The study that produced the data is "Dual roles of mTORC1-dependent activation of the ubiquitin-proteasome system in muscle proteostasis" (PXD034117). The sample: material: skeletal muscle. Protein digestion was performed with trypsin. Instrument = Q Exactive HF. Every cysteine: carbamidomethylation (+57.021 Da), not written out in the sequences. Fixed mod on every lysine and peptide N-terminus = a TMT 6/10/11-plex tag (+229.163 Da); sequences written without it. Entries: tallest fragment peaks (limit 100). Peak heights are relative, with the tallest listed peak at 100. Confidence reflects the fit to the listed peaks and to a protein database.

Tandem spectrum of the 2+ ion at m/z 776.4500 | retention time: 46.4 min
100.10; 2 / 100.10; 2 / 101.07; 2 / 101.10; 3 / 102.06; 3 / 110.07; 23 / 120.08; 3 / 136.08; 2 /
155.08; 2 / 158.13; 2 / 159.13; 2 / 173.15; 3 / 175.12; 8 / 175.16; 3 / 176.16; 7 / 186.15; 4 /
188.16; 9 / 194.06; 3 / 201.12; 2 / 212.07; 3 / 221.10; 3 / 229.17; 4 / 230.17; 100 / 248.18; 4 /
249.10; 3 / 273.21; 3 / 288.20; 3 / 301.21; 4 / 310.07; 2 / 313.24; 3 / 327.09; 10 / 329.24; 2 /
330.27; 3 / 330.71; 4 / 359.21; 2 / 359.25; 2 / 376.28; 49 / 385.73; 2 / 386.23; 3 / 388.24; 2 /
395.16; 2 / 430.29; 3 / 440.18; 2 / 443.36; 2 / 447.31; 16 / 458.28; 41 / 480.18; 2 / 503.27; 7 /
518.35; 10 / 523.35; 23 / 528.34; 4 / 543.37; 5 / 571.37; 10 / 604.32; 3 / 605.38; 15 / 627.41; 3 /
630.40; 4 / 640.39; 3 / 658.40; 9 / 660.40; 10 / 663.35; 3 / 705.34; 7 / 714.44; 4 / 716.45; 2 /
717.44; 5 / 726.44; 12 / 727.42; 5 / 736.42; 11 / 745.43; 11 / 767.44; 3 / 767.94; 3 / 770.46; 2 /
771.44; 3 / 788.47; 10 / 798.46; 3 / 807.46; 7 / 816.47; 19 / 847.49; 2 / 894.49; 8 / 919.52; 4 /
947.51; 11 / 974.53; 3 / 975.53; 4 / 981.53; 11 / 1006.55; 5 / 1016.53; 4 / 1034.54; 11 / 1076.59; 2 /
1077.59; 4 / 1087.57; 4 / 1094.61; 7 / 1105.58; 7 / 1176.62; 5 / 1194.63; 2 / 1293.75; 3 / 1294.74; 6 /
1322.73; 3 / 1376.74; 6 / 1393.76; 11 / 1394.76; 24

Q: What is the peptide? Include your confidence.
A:
#1 DLMRTTGTAK | probable

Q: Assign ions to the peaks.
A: 376.28: y1; 447.31: y2; 605.38: y4; 807.46: y6; 1094.61: y8; 458.28: b2; 745.43: b4; 947.51: b6; 1105.58: b8; 1176.62: b9; 359.25: y1-NH3; 1076.59: y8-H2O; 1077.59: y8-NH3; 727.42: b4-H2O; 1087.57: b8-H2O; 430.29: a2; 919.52: a6; 767.44: parent-H2O++; 767.94: parent-NH3++; 230.17: whole tag

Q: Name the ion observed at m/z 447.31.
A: m/z 447.31 is labelled y2, which refers to the last 2 residues (AK), charge 1+.